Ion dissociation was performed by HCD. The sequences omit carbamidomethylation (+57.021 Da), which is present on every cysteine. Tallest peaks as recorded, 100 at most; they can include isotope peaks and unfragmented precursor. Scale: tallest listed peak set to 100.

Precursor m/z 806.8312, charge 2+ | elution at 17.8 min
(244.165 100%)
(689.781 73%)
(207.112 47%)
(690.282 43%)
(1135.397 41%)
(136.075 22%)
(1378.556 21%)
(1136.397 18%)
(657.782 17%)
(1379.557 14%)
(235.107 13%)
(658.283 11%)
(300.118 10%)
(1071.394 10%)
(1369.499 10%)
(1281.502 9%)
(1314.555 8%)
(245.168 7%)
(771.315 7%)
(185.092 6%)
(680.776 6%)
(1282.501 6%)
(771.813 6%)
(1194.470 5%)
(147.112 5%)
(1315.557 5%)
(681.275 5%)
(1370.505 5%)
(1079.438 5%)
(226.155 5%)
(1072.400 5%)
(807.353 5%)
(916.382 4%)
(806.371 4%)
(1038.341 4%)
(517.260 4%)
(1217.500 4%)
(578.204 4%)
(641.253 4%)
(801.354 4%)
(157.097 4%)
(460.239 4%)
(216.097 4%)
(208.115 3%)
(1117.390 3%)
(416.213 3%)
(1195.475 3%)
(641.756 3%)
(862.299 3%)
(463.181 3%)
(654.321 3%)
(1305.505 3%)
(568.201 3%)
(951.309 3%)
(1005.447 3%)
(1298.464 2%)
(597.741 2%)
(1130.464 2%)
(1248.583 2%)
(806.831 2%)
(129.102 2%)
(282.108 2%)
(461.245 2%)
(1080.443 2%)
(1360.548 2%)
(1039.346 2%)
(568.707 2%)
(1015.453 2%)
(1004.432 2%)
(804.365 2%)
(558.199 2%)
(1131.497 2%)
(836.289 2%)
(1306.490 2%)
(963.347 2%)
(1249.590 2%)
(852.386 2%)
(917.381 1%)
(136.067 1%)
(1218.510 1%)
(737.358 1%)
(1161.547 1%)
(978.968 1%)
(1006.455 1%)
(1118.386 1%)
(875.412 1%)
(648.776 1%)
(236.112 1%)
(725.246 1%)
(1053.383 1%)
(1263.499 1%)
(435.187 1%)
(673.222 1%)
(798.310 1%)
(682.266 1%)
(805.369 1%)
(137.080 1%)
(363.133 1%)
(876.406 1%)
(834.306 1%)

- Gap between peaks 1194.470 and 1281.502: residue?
  It works out to 87.032, which fits serine (S) (residue mass 87.032).

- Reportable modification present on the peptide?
  Yes, record oxidation on M8.

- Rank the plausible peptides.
  AYPSDYDM(+15.99)HTGDPK
Probability: 0.99

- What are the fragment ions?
  244.165 y2, 689.781 y12^2, 207.112 a2, 690.282 y12^2 M+1, 136.075 imm(Y), 1378.556 y12, 657.782 y12-CH4SO^2, 1379.557 y12 M+1, 235.107 b2, 658.283 y12-CH4SO^2 M+1, 300.118 PSD internal, 1369.499 b12, 1281.502 y11, 1314.555 y12-CH4SO, 245.168 y2 M+1, 771.315 y13^2, 185.092 PS internal, 680.776 y12-H2O^2, 1282.501 y11 M+1, 771.813 y13^2 M+1, 1194.470 y10, 147.112 y1, 1315.557 y12-CH4SO M+1, 681.275 y12-H2O^2 M+1, 1370.505 b12 M+1, 1079.438 y9, 226.155 y2-H2O, 916.382 y8, 517.260 y5, 1217.500 y11-CH4SO, 578.204 PSDYD internal, 641.253 y11^2, 801.354 y7, 157.097 PS-CO internal, 208.115 a2 M+1, 416.213 y4, 1195.475 y10 M+1, 641.756 y11^2 M+1, 463.181 YPSD internal, 654.321 y6, 1305.505 b12-CH4SO, 597.741 y10^2, 806.831 parent^2, 129.102 y1-H2O, 282.108 PSD-H2O internal, 1080.443 y9 M+1, 1360.548 y12-H2O, 1015.453 y9-CH4SO, 852.386 y8-CH4SO, 917.381 y8 M+1, 1218.510 y11-CH4SO M+1, 737.358 y7-CH4SO, 236.112 b2 M+1, 725.246 PSDYDM(+15.99) internal, 1263.499 y11-H2O, 798.310 parent-NH3^2, 137.080 imm(Y) M+1

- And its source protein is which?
  Eukaryotic translation initiation factor 3 subunit L (EIF3L, Q9Y262), residues 18 to 31.